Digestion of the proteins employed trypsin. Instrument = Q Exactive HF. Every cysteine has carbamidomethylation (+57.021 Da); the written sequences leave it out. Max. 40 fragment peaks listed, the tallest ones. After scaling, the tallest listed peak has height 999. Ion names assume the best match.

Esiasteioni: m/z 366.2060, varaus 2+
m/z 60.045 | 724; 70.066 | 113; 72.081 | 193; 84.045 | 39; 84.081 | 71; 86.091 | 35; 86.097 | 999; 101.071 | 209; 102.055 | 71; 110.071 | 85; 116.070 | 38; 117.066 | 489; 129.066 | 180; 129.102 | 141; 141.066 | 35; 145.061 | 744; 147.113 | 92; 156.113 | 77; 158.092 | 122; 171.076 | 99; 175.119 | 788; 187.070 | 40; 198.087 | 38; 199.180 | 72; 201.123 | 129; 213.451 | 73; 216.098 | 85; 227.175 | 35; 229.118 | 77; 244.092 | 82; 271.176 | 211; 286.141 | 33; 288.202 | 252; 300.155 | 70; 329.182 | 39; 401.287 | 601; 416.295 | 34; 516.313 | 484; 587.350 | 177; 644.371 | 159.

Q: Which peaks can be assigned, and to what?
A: a1 = 60.05; Imm-L/I = 86.10; internal GA-CO = 101.07; a2 = 117.07; internal GA = 129.07; b2 = 145.06; y1-NH3 = 158.09; y1 = 175.12; internal AD = 187.07; b3-H2O = 198.09; internal IL-CO = 199.18; internal DI-CO = 201.12; b3 = 216.10; internal IL = 227.18; internal DI = 229.12; internal GAD = 244.09; y2-NH3 = 271.18; y2 = 288.20; internal ADI = 300.16; y3 = 401.29; y4 = 516.31; y5 = 587.35; y6 = 644.37

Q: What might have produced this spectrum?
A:
1. SGADILR (confident, 99%)